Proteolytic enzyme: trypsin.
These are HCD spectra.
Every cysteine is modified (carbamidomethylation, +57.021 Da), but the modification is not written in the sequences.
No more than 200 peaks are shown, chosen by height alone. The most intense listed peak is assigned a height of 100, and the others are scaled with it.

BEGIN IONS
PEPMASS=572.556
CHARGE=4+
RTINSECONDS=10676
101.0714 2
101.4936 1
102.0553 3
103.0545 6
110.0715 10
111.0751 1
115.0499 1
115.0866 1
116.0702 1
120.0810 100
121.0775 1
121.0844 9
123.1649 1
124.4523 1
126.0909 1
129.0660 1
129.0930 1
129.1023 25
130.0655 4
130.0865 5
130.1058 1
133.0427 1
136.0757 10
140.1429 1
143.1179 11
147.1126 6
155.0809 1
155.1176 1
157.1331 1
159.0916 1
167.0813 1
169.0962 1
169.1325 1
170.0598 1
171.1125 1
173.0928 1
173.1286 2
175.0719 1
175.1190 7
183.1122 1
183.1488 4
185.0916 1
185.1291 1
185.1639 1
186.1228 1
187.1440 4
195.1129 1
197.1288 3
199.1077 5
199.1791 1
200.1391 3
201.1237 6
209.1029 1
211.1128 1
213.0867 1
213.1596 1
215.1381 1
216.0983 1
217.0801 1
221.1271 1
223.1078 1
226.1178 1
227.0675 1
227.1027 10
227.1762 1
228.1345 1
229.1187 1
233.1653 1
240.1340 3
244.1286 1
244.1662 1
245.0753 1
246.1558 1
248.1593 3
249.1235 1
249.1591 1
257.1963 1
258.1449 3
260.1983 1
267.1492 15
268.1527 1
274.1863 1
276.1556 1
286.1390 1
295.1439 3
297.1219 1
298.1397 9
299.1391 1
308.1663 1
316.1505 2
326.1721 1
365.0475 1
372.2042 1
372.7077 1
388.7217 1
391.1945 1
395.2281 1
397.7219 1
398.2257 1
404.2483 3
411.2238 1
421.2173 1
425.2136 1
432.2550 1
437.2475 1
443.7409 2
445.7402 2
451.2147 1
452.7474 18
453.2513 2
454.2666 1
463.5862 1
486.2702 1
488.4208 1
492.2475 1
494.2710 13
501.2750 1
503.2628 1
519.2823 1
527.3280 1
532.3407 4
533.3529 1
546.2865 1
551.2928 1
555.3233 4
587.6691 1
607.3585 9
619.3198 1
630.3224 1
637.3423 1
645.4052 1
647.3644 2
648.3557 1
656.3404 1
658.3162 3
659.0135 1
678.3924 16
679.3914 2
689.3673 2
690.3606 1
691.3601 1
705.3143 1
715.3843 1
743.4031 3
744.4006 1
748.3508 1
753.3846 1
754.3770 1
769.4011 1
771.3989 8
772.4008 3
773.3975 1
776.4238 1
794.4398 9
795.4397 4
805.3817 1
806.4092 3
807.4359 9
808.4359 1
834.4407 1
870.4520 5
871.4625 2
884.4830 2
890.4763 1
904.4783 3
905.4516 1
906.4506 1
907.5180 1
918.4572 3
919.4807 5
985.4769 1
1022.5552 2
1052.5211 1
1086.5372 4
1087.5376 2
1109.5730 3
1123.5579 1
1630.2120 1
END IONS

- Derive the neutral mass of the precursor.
  2286.195 Da = 4 × (m/z − 1.00728).

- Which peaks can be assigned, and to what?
  - y1 +K, 147.1126
- y2 +E, 276.1556
- y3 +K, 404.2483
- y4 +K, 532.3407
- y5 +D, 647.3644
- y6 +F, 794.4398
- y6++, 397.7219
- y7 +I, 907.5180
- y7++, 454.2666
- y8 +D, 1022.5552
- y9 +S, 1109.5730
- y13+++, 503.2628
- b2 +FF, 295.1439
- y1-H2O, 129.1023
- y1-NH3, 130.0865
- y2-H2O, 258.1449
- y2-NH3++, 130.0655
- y6-H2O, 776.4238
- y6-H2O++, 388.7217
- y7-NH3, 890.4763
- y9-H2O++, 546.2865
- a2, 267.1492
- internal DGI, 286.1390
- internal ISD-H2O, 298.1397
- internal ISD, 316.1505
- internal FDK, 391.1945
- imm E, 102.0553
- imm F, 120.0810
- imm F isotope, 121.0844
- y1-H2O isotope, 130.1058
- a2 isotope, 268.1527
- y6++ isotope, 398.2257
- y6 isotope, 795.4397

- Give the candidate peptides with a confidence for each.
  FFTDLRDGIISDIFDKKEK (very strong)

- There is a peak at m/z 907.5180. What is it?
  You are looking at y7 at m/z 907.5180, which corresponds to the last 7 residues (IFDKKEK), charge 1+.